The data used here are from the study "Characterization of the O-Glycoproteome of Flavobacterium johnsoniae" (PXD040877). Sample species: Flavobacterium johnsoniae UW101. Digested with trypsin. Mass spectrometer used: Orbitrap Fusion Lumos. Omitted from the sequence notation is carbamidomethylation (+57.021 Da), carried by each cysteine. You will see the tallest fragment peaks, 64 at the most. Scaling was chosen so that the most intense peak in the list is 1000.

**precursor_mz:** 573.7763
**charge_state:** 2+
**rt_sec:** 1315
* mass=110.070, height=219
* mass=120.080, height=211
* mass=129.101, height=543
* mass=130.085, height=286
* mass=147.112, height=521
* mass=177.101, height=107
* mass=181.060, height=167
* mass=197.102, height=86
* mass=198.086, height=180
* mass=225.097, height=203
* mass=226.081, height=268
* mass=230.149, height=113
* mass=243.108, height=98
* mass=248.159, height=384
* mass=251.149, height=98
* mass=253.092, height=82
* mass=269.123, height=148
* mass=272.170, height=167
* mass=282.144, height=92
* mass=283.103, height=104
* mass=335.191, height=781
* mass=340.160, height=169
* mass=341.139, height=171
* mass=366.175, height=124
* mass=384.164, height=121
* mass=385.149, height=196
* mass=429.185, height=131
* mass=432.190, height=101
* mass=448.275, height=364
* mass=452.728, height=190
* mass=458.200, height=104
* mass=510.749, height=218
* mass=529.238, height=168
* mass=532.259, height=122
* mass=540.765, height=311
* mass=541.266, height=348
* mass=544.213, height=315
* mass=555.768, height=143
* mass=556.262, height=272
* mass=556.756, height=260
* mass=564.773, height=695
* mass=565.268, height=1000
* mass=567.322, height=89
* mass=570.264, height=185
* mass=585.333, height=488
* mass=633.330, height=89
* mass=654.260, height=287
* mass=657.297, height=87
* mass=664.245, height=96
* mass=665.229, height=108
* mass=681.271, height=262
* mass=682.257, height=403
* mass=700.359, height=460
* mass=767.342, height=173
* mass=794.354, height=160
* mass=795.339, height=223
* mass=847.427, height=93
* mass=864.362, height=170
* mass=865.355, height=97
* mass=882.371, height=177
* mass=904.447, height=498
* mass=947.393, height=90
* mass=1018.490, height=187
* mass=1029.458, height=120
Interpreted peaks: 565.268 precursor-NH3++; 335.191 y_3; 564.773 precursor-H2O++; 129.101 y_1-H2O; 147.112 y_1; 904.447 y_8; 585.333 y_5; 700.359 y_6; 682.257 b_6-NH3; 248.159 y_2; 448.275 y_4; 544.213 b_5-H2O; 130.085 y_1-NH3; 226.081 b_2-NH3; 681.271 b_6-H2O; 795.339 b_7-NH3; 110.070 H immonium; 120.080 F immonium; 225.097 b_2-H2O; 452.728 y_8++; 1018.490 y_9; 882.371 b_8-NH3; 341.139 b_6-H2O++; 794.354 b_7-H2O; 429.185 b_4-H2O; 366.175 internal-DHL; 230.149 y_2-H2O; 283.103 b_3-NH3; 243.108 b_2; 251.149 internal-HL; 847.427 y_7; 567.322 y_5-H2O; 253.092 internal-DH
Call: QNGFDHLSTK
Estimated confidence: confident
Close rivals: none close
Elemental formula: C49H75N15O17
Backbone bonds with an ion: 9 of 9
From protein: Lipoprotein (Fjoh_3635, A5FDR6)
Position in protein: 49-58
Measured neutral mass: 1145.538 Da